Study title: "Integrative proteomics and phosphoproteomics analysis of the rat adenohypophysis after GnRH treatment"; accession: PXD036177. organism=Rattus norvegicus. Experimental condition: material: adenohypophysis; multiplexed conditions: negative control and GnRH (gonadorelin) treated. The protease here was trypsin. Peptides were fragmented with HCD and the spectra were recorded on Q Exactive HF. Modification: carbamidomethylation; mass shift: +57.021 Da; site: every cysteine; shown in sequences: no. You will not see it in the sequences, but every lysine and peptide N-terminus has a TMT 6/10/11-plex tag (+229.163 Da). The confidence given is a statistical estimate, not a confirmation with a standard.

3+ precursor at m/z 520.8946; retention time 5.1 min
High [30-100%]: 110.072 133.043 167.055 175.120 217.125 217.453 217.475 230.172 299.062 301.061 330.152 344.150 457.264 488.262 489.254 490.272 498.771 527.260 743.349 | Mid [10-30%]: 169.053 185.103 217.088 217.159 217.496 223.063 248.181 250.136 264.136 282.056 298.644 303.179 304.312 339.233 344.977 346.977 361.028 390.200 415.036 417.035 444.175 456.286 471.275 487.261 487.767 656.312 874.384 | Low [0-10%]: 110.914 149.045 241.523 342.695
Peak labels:
175.120	y1 +R
303.179	y2 +Q
656.312	y5 +ESH
743.349	y6 +S
874.384	y7 +M
390.200	b1 +C
527.260	b2 +H
264.136	b2²⁺
344.150	b3²⁺ +C
444.175	b5-H2O²⁺
110.072	H immonium
133.043	C(cam) immonium
230.172	whole tag
Putative peptide: CHCMSESHQR 99%
Mods: only the fixed ones; Elemental formula: C57[13C]4H98N21[15N]O20S3; Calculated monoisotopic mass: 1559.6594 Da; Error: +1.6 ppm; Explained intensity: 32%; Protein match: Kin17 DNA and RNA binding protein (Kin, A0ABK0L225); Residues: 43-52